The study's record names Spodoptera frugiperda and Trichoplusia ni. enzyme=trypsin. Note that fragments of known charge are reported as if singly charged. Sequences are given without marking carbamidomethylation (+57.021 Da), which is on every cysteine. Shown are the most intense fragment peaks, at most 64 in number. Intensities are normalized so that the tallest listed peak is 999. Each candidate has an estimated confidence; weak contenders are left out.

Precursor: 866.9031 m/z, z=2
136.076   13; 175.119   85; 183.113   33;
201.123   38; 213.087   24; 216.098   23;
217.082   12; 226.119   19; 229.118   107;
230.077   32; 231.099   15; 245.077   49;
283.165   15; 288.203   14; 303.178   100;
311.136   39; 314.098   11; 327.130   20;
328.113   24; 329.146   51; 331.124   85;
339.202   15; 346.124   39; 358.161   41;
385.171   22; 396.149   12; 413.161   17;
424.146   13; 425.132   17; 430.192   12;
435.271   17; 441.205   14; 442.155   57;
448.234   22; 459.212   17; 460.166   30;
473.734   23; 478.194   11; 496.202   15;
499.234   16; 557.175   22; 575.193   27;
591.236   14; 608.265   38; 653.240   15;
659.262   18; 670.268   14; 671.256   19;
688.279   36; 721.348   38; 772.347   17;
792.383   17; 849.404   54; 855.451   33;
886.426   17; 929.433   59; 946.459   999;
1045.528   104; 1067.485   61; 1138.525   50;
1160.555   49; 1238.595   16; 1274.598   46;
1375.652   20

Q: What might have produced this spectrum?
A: LDETNDVPGALCCIR (confidence 0.99)

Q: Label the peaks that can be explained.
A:
y1+: 175.12
y2+: 288.20
y3+: 448.23
y4+: 608.27
y5+: 721.35
y6+: 792.38
y7+: 849.40
y8+: 946.46
y8++: 473.73
y9+: 1045.53
y10+: 1160.56
y11+: 1274.60
y12+: 1375.65
b2+: 229.12
b3+: 358.16
b4+: 459.21
b6+: 688.28
y4-NH3+: 591.24
y8-NH3+: 929.43
b6-H2O+: 670.27
b6-NH3+: 671.26
a2+: 201.12
internal ET-H2O: 213.09
internal TN: 216.10
internal DE-CO: 217.08
internal PGA: 226.12
internal ND: 230.08
internal ET: 231.10
internal DE: 245.08
internal DET-H2O: 328.11
internal NDV: 329.15
internal TND: 331.12
internal PGAL: 339.20
internal DET: 346.12
internal TNDV: 430.19
internal DETN: 460.17
internal PGALC: 499.23
internal PGALCC: 659.26

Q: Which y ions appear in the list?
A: y1, y2, y3, y4, y5, y6, y7, y8, y9, y10, y11 and y12.

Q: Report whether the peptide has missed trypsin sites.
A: None were missed.

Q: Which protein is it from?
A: Kinetochore protein SPC25 (SFRICE_008098, A0A2H1VE82, Spodoptera frugiperda), residues 186 to 200 (other genes whose proteins hold it: 1).